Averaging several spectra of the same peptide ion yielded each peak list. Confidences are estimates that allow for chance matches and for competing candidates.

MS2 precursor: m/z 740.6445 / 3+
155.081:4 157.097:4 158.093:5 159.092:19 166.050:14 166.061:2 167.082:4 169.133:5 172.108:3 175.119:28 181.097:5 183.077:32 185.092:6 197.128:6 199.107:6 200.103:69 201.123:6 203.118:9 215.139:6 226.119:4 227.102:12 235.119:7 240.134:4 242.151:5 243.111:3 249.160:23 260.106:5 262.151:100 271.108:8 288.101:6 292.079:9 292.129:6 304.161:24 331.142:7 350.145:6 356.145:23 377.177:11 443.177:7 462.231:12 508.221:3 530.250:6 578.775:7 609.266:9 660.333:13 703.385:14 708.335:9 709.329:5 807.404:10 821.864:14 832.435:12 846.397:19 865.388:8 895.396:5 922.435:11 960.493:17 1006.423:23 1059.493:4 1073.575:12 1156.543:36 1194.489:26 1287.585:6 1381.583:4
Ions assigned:
internal-SP-CO: 157.097
y1-NH3: 158.093
internal-SP-H2O: 167.082
a2: 172.108
y1: 175.119
b2-NH3: 183.077
internal-SP: 185.092
internal-PE-CO: 199.107
b2: 200.103
internal-VT: 201.123
internal-PE: 227.102
internal-PH: 235.119
internal-QM: 260.106
y2: 262.151
internal-MC[Carbamidomethyl]: 292.079
b3: 331.142
internal-PHD: 350.145
internal-PEE: 356.145
y3: 377.177
internal-SPEE: 443.177
y4: 508.221
y9^2: 530.250
y10^2: 578.775
y5: 609.266
y6: 708.335
y6 isotope: 709.329
y7: 807.404
y14^2: 821.864
y15^2: 865.388
y8: 922.435
y9: 1059.493
y10: 1156.543
y11: 1287.585
Peptide matches: {"AQMC[Carbamidomethyl]SPEEMPHDVVTMN[Deamidated]SR": 0.99}
Modifications: carbamidomethylation on C4 and deamidation on N17 | Elemental formula: C88H142N26O33S4 | Matched intensity: 60% | Cleavages seen: 15 of 18 | Protein match: Regulator of nucleoside diphosphate kinase (rnk, P0AFW4)

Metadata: The sample was taken from Escherichia coli. The experiment used HCD for fragmentation.